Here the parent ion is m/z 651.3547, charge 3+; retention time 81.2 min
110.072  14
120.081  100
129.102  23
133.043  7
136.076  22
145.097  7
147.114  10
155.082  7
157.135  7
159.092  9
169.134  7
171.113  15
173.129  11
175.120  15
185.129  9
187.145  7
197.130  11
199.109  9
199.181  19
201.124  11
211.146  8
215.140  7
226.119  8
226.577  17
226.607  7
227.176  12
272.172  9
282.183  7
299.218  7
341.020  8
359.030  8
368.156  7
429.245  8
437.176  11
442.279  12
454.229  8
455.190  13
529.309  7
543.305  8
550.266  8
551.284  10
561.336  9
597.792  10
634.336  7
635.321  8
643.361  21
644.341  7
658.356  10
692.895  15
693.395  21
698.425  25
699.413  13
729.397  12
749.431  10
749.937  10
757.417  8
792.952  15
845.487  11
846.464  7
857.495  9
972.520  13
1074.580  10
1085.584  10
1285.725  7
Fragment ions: a2 (155.08), y1 (175.12), a3 (226.12), y2 (272.17), b4 (368.16), y8 2+ (429.25), b5-H2O (437.18), b5 (455.19), y5 (529.31), y10 2+ (543.31), b6-H2O (550.27), y12 2+ (643.36), y6 (658.36), y13 2+ (692.90), y13 2+ iso1 (693.40), y7 (729.40), y14 2+ (749.43), y14 2+ iso1 (749.94), y15 2+ (792.95), y8 (857.50), y9 (972.52), y10 (1085.58), y12 (1285.73)
Top hit: (-17.03)-QAANSLVSLLDKAEASVPR
Certainty: firm, 99%
Chemical formula: C84H142N24O29 | Calculated mass: 1951.0375 Da | Precursor error: +2.5 ppm | Matched intensity: 33% | Backbone bonds with an ion: 12 of 18 | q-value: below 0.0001 | Order not fixed by the main ion series: Q1-N4, S8-L9, A15-V17

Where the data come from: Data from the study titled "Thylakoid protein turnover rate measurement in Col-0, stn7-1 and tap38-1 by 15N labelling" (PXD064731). The sample was prepared from Arabidopsis thaliana. Sample details: strain: Col-0; genotype: wild type; treatment: 15N metabolic labelling. The digestion used trypsin. The mass spectrometer used was Orbitrap Exploris 240, with HCD as the fragmentation method.